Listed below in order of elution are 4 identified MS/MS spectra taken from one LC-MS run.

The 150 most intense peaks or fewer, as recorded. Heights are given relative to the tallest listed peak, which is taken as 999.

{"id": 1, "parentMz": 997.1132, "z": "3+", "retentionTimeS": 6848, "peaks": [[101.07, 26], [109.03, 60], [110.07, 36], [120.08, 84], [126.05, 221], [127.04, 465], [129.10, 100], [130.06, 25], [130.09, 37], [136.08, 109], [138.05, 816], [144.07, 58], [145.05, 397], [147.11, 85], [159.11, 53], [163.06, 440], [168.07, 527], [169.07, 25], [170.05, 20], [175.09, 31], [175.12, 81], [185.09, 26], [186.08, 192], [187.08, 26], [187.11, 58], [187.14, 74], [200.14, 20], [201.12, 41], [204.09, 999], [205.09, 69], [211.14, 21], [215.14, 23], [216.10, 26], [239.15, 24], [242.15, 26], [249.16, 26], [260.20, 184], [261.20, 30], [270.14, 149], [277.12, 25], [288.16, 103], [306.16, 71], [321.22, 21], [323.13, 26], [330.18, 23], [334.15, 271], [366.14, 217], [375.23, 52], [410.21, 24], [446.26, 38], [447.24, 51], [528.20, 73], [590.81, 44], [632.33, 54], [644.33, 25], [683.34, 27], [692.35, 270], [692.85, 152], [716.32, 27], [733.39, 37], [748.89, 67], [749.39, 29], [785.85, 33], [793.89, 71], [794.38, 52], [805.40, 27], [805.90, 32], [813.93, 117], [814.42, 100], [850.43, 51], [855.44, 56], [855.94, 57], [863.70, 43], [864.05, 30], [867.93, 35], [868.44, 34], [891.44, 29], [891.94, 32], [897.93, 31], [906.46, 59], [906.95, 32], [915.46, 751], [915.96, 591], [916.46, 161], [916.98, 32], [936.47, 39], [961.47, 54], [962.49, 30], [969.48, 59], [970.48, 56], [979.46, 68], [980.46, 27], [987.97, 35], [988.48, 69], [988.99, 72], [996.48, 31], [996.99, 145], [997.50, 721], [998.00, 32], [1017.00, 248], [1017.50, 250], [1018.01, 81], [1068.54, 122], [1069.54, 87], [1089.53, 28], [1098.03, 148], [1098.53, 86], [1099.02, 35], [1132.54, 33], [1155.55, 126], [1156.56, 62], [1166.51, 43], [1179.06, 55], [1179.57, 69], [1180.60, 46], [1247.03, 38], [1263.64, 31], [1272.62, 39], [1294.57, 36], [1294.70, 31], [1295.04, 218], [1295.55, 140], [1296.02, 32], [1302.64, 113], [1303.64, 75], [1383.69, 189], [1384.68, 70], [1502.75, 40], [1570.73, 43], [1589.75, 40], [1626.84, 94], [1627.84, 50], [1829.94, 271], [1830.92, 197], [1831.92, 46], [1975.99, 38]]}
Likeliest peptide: FWLPHN(+1362.48)VTWADLK
Conf.: 90%
Other candidates: none
Mass error: +0.5 ppm
What each peak is: 204.09 ox HexNAc, 138.05 ox HexNAc fragment, 915.46 Y1^2+, 915.96 Y1^2+ 13C, 168.07 ox HexNAc-2H2O, 1829.94 Y1, 334.15 b2, 1017.50 Y2^2+ 13C, 1017.00 Y2^2+, 366.14 ox HexHexNAc, 186.08 ox HexNAc-H2O, 260.20 y2, 1098.03 Y3^2+, 813.93 Y0^2+, 129.10 y1-18, 1626.84 Y0, 1098.53 Y3^2+ 13C, 147.11 y1, 120.08 imm F, 1018.01 Y2^2+ 13C2, 528.20 ox Hex2HexNAc, 988.99 Y1+Fuc^2+ 13C, 306.16 a2, 988.48 Y1+Fuc^2+, 205.09 ox HexNAc 13C, 1179.57 Y4^2+ 13C, 144.07 ox HexNAc fragment, 1179.06 Y4^2+, 632.33 y5, 375.23 y3, 447.24 b3, 1627.84 Y0 13C, 1180.60 y10, 590.81 y10^2+, 201.12 int VT, 1975.99 Y1+Fuc, 446.26 y4, 130.09 y1-17, 733.39 y6, 110.07 imm H, 261.20 y2 13C, 187.08 ox HexNAc-H2O 13C, 169.07 ox HexNAc-2H2O 13C, 211.14 int LP

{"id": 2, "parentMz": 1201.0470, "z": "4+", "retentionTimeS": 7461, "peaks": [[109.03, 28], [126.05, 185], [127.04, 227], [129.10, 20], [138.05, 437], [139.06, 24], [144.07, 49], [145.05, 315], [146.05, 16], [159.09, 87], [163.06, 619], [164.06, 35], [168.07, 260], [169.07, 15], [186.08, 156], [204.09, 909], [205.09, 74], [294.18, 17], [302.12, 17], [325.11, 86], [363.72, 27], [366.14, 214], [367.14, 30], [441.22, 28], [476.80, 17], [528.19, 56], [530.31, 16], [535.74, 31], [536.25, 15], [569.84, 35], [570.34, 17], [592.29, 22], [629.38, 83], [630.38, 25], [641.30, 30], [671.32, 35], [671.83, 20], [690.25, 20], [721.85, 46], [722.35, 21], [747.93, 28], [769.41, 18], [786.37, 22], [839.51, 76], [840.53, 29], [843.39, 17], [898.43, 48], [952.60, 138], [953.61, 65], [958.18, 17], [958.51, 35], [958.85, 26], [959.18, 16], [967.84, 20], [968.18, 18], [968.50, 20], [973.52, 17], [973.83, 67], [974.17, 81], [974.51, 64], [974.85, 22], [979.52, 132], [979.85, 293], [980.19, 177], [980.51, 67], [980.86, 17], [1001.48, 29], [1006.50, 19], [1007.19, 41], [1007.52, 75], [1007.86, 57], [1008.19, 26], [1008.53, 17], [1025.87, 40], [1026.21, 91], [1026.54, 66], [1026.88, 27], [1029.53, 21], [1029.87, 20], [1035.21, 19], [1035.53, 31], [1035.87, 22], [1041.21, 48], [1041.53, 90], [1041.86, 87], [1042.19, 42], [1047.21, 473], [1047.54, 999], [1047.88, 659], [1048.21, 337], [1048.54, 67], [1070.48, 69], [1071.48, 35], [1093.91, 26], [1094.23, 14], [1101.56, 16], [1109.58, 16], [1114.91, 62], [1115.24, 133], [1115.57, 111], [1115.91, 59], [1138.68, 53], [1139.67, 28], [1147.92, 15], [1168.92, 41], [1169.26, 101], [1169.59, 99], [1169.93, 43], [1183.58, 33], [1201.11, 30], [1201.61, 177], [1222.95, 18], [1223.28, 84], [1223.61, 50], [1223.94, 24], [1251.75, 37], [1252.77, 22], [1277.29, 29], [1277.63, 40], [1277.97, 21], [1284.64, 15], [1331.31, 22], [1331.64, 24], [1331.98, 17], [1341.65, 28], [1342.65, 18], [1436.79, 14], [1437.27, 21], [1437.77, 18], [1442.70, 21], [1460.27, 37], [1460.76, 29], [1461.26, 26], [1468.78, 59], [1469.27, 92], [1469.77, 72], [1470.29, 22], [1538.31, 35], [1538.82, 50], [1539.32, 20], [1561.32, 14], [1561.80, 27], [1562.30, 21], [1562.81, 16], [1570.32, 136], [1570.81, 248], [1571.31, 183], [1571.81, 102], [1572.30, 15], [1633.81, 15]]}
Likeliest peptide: RPYIVPILWLN(+1864.63)ETGTIGDEKAEM(+15.99)FK
Conf.: 90%
Other candidates: none
Mass error: +1.9 ppm
What each peak is: 1047.54 Y1^3+ 13C, 204.09 ox HexNAc, 1047.88 Y1^3+ 13C2, 1047.21 Y1^3+, 138.05 ox HexNAc fragment, 1048.21 Y1^3+ 13C3, 979.85 Y0^3+ 13C, 168.07 ox HexNAc-2H2O, 1570.81 Y1^2+ 13C, 366.14 ox HexHexNAc, 1571.31 Y1^2+ 13C2, 980.19 Y0^3+ 13C2, 186.08 ox HexNAc-H2O, 952.60 b8, 1570.32 Y1^2+, 1115.24 Y2^3+ 13C, 979.52 Y0^3+, 1115.57 Y2^3+ 13C2, 1571.81 Y1^2+ 13C3, 1169.26 Y3^3+ 13C, 1169.59 Y3^3+ 13C2, 1469.27 Y0^2+ 13C, 159.09 imm W, 629.38 b5, 839.51 b7, 205.09 ox HexNAc 13C, 1469.77 Y0^2+ 13C2, 1070.48 y9, 953.61 b8 13C, 1114.91 Y2^3+, 1115.91 Y2^3+ 13C3, 1468.78 Y0^2+, 528.19 ox Hex2HexNAc, 1138.68 b9, 144.07 ox HexNAc fragment, 898.43 y7, 721.85 y13^2+, 1169.93 Y3^3+ 13C3, 1168.92 Y3^3+, 1277.63 y12-64, 1251.75 b10, 569.84 b9^2+, 671.32 y12^2+, 1071.48 y9 13C, 1183.58 y10, 535.74 y9^2+, 641.30 y5, 367.14 ox HexHexNAc 13C, 1341.65 y12, 747.93 b12^2+, 1139.67 b9 13C, 441.22 y3, 363.72 b6^2+, 630.38 b5 13C, 139.06 ox HexNAc fragment 13C, 1470.29 Y0^2+ 13C3, 592.29 y10^2+, 786.37 y14^2+, 722.35 y13^2+ 13C, 1442.70 y13, 671.83 y12^2+ 13C, 129.10 y1-18, 1342.65 y12 13C, 1222.95 Y4^3+, 476.80 b8^2+, 294.18 y2, 570.34 b9^2+ 13C, 843.39 y15^2+, 530.31 b4, 169.07 ox HexNAc-2H2O 13C, 536.25 y9^2+ 13C

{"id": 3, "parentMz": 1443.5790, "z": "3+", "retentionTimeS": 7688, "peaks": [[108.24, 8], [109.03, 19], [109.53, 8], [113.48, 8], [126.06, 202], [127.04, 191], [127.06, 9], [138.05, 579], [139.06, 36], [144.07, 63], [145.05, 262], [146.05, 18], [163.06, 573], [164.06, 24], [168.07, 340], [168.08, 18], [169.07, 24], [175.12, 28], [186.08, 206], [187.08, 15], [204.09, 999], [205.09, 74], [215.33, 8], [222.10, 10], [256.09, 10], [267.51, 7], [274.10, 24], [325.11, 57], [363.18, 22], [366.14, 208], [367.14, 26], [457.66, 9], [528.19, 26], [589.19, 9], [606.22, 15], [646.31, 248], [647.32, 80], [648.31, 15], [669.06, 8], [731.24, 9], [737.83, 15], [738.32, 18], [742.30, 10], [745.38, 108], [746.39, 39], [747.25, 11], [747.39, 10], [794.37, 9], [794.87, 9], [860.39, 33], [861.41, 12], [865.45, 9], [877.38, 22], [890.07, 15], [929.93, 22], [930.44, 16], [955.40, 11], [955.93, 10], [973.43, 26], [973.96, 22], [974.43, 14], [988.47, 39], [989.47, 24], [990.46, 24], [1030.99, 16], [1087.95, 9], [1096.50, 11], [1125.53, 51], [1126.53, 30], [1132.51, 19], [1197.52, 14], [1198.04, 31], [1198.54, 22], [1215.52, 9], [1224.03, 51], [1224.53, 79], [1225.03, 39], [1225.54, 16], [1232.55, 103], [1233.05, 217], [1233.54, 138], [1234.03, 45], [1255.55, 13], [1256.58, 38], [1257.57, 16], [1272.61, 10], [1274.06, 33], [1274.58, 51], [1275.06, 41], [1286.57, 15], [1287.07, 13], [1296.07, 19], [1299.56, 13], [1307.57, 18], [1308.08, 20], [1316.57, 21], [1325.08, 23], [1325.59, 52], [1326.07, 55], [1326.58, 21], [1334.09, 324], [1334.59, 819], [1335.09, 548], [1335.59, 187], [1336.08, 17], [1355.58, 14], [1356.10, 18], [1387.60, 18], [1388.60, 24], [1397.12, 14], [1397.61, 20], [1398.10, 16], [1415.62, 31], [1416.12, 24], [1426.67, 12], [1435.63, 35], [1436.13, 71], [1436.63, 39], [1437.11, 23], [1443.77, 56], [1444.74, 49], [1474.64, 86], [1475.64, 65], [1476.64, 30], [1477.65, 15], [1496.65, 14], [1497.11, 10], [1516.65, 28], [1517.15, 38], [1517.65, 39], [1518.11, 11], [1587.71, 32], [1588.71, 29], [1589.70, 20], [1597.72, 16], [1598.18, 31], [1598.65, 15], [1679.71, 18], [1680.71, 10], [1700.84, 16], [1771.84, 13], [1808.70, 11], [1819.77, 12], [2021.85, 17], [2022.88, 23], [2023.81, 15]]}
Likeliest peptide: ASDMN(+1864.63)SSALISMMHQDVPWGMR
Conf.: 90%
Other candidates: none
Mass error: +0.2 ppm
What each peak is: 204.09 ox HexNAc, 1334.59 Y1^2+ 13C, 138.05 ox HexNAc fragment, 1335.09 Y1^2+ 13C2, 168.07 ox HexNAc-2H2O, 1334.09 Y1^2+, 646.31 y5, 1233.05 Y0^2+ 13C, 366.14 ox HexHexNAc, 186.08 ox HexNAc-H2O, 1335.59 Y1^2+ 13C3, 1233.54 Y0^2+ 13C2, 745.38 y6, 1232.55 Y0^2+, 1474.64 y12, 647.32 y5 13C, 205.09 ox HexNAc 13C, 1436.13 Y2^2+ 13C, 1475.64 y12 13C, 144.07 ox HexNAc fragment, 1125.53 y9, 1517.65 Y3^2+ 13C2, 1436.63 Y2^2+ 13C2, 988.47 y8, 1517.15 Y3^2+ 13C, 1256.58 y10, 139.06 ox HexNAc fragment 13C, 1435.63 Y2^2+, 1587.71 y13, 1476.64 y12 13C2, 1126.53 y9 13C, 1588.71 y13 13C, 1516.65 Y3^2+, 175.12 y1, 528.19 ox Hex2HexNAc, 973.43 b10-17, 367.14 ox HexHexNAc 13C, 989.47 y8 13C, 1388.60 y11 13C, 169.07 ox HexNAc-2H2O 13C, 877.38 b9, 363.18 y3, 929.93 y16^2+, 1387.60 y11, 738.32 y12^2+ 13C, 1700.84 y14, 1257.57 y10 13C, 606.22 b6, 737.83 y12^2+, 1477.65 y12 13C3, 187.08 ox HexNAc-H2O 13C, 648.31 y5 13C2, 974.43 b10-17 13C, 1771.84 y15, 747.25 b8-17

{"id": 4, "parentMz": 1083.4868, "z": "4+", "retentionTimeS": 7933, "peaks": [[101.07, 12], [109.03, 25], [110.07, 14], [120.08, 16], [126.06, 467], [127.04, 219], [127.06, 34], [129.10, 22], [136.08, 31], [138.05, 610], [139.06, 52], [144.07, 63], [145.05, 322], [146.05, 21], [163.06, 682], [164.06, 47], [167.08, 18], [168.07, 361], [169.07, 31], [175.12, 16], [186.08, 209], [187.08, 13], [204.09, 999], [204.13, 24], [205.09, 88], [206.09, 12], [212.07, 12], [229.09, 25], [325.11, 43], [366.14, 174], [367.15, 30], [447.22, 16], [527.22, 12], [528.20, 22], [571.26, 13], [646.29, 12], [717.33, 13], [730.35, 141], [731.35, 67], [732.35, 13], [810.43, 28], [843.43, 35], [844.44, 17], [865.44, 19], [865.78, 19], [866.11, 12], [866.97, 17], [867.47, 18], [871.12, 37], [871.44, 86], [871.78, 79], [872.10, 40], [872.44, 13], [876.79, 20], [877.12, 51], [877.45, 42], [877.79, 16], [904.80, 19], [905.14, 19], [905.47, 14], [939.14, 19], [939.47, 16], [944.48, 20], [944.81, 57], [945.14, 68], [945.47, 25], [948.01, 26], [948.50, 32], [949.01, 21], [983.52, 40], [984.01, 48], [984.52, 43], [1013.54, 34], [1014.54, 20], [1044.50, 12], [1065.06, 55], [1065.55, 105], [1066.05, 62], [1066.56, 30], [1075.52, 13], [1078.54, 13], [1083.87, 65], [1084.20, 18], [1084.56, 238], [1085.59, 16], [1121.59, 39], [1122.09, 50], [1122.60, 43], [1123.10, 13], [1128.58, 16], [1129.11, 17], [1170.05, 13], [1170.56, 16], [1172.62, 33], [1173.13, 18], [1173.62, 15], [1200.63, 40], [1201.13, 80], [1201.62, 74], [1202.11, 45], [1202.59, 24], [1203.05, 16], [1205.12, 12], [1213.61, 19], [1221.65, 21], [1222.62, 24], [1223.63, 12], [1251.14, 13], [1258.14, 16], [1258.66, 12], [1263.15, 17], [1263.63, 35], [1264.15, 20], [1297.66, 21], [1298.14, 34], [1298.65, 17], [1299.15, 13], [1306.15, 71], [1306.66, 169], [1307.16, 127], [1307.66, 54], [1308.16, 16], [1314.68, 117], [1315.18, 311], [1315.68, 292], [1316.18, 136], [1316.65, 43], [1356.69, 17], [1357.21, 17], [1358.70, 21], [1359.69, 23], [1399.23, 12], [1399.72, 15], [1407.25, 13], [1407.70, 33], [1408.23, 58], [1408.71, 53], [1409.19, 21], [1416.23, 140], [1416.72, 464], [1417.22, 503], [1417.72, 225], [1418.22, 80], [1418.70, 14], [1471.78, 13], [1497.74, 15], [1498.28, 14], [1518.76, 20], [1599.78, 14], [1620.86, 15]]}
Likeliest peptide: NN(+1702.58)GTLYAYIFLHHAGILPWQDGK
Conf.: 90%
Other candidates: none
Mass error: +1.9 ppm
What each peak is: 204.09 ox HexNAc, 138.05 ox HexNAc fragment, 168.07 ox HexNAc-2H2O, 1315.18 Y0^2+ 13C, 1315.68 Y0^2+ 13C2, 186.08 ox HexNAc-H2O, 366.14 ox HexHexNAc, 730.35 y6, 1416.23 Y1^2+, 1316.18 Y0^2+ 13C3, 1314.68 Y0^2+, 1065.55 y18^2+ 13C, 205.09 ox HexNAc 13C, 1201.13 y21^2+ 13C, 1201.62 y21^2+ 13C2, 945.14 Y1^3+ 13C2, 731.35 y6 13C, 144.07 ox HexNAc fragment, 1066.05 y18^2+ 13C2, 944.81 Y1^3+ 13C, 1065.06 y18^2+, 1408.71 b12 13C, 139.06 ox HexNAc fragment 13C, 877.12 Y0^3+ 13C, 1122.09 y19^2+ 13C, 984.01 y17^2+ 13C, 1122.60 y19^2+ 13C2, 984.52 y17^2+ 13C2, 983.52 y17^2+, 1200.63 y21^2+, 1121.59 y19^2+, 843.43 y7, 1013.54 y9, 1407.70 b12, 948.50 y16^2+ 13C, 136.08 imm Y, 169.07 ox HexNAc-2H2O 13C, 367.15 ox HexHexNAc 13C, 1066.56 y18^2+ 13C3, 948.01 y16^2+, 229.09 b2, 204.13 y2, 1359.69 y12 13C, 528.20 ox Hex2HexNAc, 129.10 y1-18, 1358.70 y12, 1221.65 y11, 949.01 y16^2+ 13C2, 944.48 Y1^3+, 876.79 Y0^3+, 1014.54 y9 13C, 844.44 y7 13C, 120.08 imm F, 447.22 y4, 110.07 imm H, 732.35 y6 13C2, 717.33 b7-17, 187.08 ox HexNAc-H2O 13C, 1471.78 y13, 1123.10 y19^2+ 13C3, 206.09 ox HexNAc 13C2, 646.29 b6-17, 212.07 b2-17, 527.22 int PWQD, 101.07 imm Q

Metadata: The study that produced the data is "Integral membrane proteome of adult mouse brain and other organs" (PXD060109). Source organism: Mus musculus. The sample: genotype: wild type; material: intestine; extract: integral membrane fraction (carbonate-extracted); time: adult. The proteins had been digested by trypsin.